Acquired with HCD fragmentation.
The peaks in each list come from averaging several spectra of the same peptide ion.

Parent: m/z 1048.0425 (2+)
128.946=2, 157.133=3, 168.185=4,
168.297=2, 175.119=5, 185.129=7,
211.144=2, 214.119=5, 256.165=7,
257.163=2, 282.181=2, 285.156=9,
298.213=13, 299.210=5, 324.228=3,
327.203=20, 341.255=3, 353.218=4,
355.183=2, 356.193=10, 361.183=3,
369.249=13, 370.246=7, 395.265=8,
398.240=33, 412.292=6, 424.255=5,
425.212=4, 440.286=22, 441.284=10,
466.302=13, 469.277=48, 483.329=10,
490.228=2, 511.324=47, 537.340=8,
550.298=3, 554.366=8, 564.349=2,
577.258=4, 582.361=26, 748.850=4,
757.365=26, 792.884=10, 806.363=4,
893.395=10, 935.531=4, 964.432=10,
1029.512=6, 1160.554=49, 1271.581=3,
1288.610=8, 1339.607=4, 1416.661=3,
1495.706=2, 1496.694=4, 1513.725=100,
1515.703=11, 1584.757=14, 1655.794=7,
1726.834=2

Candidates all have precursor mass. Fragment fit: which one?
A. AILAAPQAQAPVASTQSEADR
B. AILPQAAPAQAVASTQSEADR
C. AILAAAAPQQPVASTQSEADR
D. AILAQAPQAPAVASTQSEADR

AILAAAAPQQPVASTQSEADR (C).

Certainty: 99%
Peaks accounted for: 157.133 [a2], 175.119 [y1], 185.129 [b2], 214.119 [int(AAA)], 256.165 [int(LAA)], 285.156 [int(AAAA)], 298.213 [b3], 327.203 [int(LAAA)], 341.255 [a4], 361.183 [y3], 369.249 [b4], 370.246 [b4 13C], 412.292 [a5], 425.212 [int(APQQ)], 440.286 [b5], 441.284 [b5 13C], 483.329 [a6], 490.228 [y4], 511.324 [b6], 550.298 [int(PQQPV)], 554.366 [a7], 564.349 [b7-18], 577.258 [y5], 582.361 [b7], 748.850 [y14-17^2], 757.365 [y14^2], 792.884 [y15^2], 806.363 [y7], 893.395 [y8], 935.531 [b10], 964.432 [y9], 1160.554 [y11], 1271.581 [y12-17], 1288.610 [y12], 1416.661 [y13], 1495.706 [y14-18], 1496.694 [y14-17], 1513.725 [y14], 1584.757 [y15], 1655.794 [y16], 1726.834 [y17]